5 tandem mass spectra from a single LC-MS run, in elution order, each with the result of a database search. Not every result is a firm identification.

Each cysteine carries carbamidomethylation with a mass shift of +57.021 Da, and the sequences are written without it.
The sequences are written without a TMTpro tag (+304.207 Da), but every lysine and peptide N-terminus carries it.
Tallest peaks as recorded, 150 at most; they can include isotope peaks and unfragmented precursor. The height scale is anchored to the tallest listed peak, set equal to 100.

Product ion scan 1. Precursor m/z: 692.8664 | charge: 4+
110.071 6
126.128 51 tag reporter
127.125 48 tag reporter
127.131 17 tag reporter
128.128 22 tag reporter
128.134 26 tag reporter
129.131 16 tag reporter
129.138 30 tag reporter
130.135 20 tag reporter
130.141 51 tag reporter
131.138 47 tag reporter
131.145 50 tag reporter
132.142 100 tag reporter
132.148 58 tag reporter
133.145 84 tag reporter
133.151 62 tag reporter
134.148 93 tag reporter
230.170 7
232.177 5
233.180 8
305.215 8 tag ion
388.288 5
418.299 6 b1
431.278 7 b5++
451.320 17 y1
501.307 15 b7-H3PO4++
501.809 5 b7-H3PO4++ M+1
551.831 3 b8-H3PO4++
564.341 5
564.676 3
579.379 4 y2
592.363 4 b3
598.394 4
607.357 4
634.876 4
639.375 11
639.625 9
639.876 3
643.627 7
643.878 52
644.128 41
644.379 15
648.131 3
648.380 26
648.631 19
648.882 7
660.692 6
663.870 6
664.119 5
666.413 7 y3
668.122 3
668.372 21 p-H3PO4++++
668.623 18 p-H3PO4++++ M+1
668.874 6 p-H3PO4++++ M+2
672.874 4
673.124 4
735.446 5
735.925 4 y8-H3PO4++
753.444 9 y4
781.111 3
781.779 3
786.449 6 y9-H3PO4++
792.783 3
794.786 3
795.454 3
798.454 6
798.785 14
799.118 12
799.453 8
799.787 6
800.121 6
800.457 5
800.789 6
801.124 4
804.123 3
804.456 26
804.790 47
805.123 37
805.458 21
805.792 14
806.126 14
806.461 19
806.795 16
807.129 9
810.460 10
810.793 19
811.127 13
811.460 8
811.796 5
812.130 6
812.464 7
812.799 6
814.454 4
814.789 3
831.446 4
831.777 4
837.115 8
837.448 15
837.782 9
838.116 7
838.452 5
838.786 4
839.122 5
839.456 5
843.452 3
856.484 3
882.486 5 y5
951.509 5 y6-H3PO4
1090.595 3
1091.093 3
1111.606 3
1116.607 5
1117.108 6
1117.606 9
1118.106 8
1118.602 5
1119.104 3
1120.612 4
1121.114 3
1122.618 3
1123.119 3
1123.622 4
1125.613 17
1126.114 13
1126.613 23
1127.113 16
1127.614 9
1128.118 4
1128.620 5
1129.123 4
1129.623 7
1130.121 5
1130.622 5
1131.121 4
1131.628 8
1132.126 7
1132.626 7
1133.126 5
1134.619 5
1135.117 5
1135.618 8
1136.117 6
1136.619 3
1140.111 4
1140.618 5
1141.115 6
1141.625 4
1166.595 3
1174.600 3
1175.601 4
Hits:
* LSSLRAS(+79.97)TSKS(+79.97)ESSQK (80%)
* LSSLRAS(+79.97)TS(+79.97)KSESSQK (15%)
Organism: Homo sapiens
Precursor neutral mass: 2767.436 Da

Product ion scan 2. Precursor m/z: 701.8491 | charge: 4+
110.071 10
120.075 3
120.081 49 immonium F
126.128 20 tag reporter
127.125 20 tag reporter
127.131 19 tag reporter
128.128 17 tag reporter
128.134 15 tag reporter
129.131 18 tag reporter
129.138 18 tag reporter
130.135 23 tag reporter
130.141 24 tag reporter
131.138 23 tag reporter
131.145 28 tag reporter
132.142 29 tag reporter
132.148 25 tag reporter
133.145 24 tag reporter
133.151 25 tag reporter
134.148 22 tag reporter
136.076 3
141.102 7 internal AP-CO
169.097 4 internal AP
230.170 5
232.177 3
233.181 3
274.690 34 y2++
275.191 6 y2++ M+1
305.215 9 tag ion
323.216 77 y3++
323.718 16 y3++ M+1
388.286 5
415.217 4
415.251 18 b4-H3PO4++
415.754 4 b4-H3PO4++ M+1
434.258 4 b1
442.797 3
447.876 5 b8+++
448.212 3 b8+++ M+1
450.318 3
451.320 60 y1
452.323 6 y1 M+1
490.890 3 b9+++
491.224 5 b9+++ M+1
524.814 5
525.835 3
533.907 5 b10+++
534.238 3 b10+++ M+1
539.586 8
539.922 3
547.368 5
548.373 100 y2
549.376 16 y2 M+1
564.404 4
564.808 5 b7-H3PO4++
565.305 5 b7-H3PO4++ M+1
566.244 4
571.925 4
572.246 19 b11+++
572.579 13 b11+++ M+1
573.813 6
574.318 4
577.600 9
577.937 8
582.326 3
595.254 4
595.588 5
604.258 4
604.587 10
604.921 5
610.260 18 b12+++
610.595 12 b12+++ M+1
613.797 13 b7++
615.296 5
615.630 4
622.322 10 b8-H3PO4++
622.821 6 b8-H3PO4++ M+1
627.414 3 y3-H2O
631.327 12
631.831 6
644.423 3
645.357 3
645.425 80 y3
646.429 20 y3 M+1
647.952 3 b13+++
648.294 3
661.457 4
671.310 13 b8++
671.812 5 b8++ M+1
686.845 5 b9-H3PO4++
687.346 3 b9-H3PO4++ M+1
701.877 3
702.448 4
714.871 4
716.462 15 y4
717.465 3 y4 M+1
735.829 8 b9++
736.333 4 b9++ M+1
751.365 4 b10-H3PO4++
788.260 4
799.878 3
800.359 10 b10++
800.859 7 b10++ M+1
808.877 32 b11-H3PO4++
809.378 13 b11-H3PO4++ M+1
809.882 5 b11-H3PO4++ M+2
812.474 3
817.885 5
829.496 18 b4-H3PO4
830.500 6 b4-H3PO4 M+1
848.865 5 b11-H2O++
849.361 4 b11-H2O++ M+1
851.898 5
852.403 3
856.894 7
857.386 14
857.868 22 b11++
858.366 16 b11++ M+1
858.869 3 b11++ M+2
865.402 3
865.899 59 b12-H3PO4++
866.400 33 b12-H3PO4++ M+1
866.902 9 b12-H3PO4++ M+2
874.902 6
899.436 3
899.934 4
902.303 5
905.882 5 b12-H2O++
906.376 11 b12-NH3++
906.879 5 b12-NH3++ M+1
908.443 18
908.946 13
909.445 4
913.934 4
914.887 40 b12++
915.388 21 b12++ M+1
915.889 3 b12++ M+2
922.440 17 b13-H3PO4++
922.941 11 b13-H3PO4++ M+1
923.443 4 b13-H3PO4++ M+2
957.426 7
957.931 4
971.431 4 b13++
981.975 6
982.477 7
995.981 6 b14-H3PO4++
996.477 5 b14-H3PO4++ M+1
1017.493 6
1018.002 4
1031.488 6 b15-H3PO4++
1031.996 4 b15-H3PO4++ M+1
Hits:
* ERRT(+79.97)PSDDEEDNLFAPPK (98%)
Precursor mass error: -0.1 ppm
Share of listed intensity explained: 82%
Precursor neutral mass: 2803.367 Da

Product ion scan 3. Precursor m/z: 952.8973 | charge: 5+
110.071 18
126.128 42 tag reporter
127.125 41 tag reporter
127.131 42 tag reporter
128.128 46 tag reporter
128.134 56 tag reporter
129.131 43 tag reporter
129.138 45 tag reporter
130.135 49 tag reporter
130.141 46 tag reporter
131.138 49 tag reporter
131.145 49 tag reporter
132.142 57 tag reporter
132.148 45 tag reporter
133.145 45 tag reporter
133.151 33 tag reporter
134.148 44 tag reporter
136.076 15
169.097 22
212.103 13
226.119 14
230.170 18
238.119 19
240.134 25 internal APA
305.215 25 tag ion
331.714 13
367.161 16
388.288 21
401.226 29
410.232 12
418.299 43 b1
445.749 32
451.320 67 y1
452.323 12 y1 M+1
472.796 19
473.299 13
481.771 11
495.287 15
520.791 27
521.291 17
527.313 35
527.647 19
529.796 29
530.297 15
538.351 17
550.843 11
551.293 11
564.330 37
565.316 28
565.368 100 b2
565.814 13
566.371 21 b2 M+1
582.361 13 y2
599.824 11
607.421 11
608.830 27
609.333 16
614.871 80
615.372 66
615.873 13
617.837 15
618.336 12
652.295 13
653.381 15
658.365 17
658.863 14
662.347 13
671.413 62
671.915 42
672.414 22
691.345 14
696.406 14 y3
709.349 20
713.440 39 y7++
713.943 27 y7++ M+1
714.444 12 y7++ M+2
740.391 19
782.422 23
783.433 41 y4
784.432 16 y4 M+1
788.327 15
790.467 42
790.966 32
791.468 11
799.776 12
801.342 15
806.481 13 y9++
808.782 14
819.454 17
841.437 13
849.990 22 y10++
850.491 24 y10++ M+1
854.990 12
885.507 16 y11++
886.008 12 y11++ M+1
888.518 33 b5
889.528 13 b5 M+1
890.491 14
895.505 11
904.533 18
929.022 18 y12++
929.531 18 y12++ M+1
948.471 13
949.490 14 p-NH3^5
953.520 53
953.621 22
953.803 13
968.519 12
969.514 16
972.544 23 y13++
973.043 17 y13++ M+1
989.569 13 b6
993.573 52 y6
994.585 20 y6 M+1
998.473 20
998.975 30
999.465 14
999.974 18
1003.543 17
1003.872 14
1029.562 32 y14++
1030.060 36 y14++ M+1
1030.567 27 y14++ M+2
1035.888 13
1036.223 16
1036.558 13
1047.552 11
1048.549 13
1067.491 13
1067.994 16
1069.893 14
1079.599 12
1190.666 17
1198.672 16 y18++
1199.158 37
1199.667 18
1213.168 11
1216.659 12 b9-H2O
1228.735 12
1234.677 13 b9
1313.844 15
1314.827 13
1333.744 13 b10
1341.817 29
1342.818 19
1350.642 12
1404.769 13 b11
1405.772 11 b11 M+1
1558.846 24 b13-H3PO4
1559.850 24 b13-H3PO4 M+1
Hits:
* IFPPETSASVAAT(+79.97)PPPSTASAPAAVNSSASADKPLSNMK (60%)
* IFPPETSASVAATPPPS(+79.97)TASAPAAVNSSASADKPLSNMK (15%)
* IFPPETSASVAATPPPSTAS(+79.97)APAAVNSSASADKPLSNMK (15%)
* IFPPETSASVAATPPPST(+79.97)ASAPAAVNSSASADKPLSNMK (5%)
Organism: Homo sapiens
Precursor neutral mass: 4759.450 Da

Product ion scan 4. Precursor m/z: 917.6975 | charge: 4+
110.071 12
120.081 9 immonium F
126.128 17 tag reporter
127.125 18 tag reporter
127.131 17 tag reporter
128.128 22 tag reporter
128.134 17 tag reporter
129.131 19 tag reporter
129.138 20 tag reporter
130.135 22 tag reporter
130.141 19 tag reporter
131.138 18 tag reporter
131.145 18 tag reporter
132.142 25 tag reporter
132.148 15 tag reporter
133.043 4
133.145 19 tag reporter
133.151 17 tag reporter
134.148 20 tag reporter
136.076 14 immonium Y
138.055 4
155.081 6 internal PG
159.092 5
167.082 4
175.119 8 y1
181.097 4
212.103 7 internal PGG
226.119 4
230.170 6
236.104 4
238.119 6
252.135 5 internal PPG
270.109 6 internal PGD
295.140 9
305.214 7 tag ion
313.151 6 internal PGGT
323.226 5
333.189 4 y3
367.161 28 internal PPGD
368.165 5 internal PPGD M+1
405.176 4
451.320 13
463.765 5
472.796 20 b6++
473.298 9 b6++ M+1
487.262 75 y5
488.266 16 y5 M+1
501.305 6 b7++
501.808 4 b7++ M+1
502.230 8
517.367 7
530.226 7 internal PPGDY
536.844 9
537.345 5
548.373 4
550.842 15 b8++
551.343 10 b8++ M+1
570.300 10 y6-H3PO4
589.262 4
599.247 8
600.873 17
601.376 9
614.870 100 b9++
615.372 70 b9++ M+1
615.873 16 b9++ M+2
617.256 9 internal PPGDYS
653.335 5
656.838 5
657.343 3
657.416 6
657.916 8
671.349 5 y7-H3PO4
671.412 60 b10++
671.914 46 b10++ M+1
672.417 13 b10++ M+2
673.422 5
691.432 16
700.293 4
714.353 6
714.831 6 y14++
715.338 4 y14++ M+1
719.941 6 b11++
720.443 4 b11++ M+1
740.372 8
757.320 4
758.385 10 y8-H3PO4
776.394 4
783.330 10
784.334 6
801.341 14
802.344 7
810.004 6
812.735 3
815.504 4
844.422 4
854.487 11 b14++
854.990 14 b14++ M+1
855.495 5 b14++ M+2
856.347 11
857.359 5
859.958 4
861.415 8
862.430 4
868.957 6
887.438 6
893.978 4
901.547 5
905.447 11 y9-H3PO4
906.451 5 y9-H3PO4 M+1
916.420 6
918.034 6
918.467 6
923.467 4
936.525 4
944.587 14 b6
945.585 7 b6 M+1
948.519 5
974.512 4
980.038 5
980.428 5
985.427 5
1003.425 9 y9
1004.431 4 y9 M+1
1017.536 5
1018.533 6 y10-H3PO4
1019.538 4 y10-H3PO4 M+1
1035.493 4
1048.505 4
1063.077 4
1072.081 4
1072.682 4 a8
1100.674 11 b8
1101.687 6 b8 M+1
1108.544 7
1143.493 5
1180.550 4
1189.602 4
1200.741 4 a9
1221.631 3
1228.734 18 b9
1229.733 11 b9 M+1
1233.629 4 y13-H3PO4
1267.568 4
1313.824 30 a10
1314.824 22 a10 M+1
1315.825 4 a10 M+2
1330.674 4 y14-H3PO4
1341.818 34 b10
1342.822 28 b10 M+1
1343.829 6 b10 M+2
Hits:
* RVVLGDGVQLPPGDYSTT(+79.97)PGGTLFSTT(+79.97)PGGTR (50%)
* RVVLGDGVQLPPGDYS(+79.97)TTPGGTLFSTT(+79.97)PGGTR (20%)
* RVVLGDGVQLPPGDYST(+79.97)TPGGTLFSTT(+79.97)PGGTR (10%)
* RVVLGDGVQLPPGDY(+79.97)STTPGGTLFSTT(+79.97)PGGTR (10%)
Organism: Homo sapiens
Precursor neutral mass: 3666.761 Da

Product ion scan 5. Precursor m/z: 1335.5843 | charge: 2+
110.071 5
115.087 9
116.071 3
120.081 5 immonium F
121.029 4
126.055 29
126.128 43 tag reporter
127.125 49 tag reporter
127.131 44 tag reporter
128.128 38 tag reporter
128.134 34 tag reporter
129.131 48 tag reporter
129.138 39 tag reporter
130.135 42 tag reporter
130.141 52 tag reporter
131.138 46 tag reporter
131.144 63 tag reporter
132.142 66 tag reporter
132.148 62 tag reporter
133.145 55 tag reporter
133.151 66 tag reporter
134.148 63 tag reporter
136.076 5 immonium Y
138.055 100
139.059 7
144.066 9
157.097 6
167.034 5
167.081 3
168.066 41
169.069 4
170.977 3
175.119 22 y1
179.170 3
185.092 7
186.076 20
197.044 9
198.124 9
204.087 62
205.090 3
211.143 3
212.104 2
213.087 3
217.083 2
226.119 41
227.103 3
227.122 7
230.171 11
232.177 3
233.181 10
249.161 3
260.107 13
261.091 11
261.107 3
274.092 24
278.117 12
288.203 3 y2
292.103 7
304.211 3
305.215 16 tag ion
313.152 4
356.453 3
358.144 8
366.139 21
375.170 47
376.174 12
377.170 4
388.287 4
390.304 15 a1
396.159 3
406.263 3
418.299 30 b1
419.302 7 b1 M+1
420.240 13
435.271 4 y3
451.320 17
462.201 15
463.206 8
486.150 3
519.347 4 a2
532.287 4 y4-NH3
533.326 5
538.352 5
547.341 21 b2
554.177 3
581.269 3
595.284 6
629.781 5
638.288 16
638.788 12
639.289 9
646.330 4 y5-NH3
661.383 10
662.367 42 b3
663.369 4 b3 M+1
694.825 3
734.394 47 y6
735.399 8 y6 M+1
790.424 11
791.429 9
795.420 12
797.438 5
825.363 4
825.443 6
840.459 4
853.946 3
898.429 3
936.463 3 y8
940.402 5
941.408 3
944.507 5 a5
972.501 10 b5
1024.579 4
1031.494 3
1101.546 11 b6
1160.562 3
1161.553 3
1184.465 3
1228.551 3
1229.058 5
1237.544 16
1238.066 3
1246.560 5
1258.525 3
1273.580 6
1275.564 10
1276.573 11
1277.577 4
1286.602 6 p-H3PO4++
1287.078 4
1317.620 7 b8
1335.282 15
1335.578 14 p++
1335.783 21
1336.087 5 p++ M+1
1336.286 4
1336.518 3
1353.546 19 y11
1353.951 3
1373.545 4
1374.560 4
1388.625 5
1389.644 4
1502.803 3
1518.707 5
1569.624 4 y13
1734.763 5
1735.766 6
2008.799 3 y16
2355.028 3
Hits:
* LEDYFETDSSY(+79.97)SDANNFIR (70%)
* LEDYFETDS(+79.97)SYSDANNFIR (15%)
* LEDYFETDSS(+79.97)YSDANNFIR (10%)
Organism: Homo sapiens
Precursor neutral mass: 2669.154 Da

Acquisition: This one is from Homo sapiens. Conditions of this sample: strain: HEC-50B; material: cells; time: 12 days culture; extract: phosphopeptides (Fe-NTA enrichment); mixed conditions: wild type and MAPK14 knockout, 2D monolayer and 3D spheroid; fraction: 3. Cleaved with trypsin. Fragmentation by HCD; spectra measured on Orbitrap Exploris 480.